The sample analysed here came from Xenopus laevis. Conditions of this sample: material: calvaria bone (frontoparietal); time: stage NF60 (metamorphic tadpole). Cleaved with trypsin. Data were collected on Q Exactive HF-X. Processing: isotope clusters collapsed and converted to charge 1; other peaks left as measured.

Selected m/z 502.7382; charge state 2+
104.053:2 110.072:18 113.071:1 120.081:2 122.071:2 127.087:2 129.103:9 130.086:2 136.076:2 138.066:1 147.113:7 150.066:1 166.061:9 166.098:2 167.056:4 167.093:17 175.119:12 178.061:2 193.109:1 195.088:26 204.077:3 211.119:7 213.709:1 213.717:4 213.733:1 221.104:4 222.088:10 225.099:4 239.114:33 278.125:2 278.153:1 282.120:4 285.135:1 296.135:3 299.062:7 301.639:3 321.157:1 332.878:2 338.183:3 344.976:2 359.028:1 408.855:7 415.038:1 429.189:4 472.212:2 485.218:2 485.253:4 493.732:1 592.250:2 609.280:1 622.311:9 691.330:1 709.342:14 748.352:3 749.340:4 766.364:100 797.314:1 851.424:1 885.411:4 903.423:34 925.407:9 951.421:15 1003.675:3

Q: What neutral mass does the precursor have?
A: Applying (m/z − 1.00728) × 2 yields 1003.462 Da.

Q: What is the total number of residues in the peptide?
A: Length: 8 residues.

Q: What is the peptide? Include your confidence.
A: THGSHFYR
Certainty: high, 99%

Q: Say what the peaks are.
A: 110.07 (imm H), 120.08 (imm F), 136.08 (imm Y), 167.09 (internal-HG-CO), 175.12 (y1), 195.09 (internal-HG), 211.12 (a2), 221.10 (b2-H2O), 225.10 (internal-SH), 239.11 (b2), 278.13 (b3-H2O), 282.12 (internal-HGS), 285.14 (internal-HF), 296.14 (b3), 321.16 (y2-NH3), 338.18 (y2), 429.19 (internal-GSHF), 485.25 (y3), 493.73 (p-H2O^2), 622.31 (y4), 691.33 (y5-H2O), 709.34 (y5), 748.35 (y6-H2O), 749.34 (y6-NH3), 766.36 (y6), 885.41 (y7-H2O), 903.42 (y7)

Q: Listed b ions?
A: b2 and b3.

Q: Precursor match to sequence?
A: By calculation the m/z is 502.7385, which means an error of -0.6 ppm.

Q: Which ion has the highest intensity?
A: The peak at m/z 766.364 belongs to y6, i.e. the last 6 residues (GSHFYR), charge 1+.

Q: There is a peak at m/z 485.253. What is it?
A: The peak at m/z 485.253 is the ion y3, which here means the last 3 residues (FYR), charge 1+.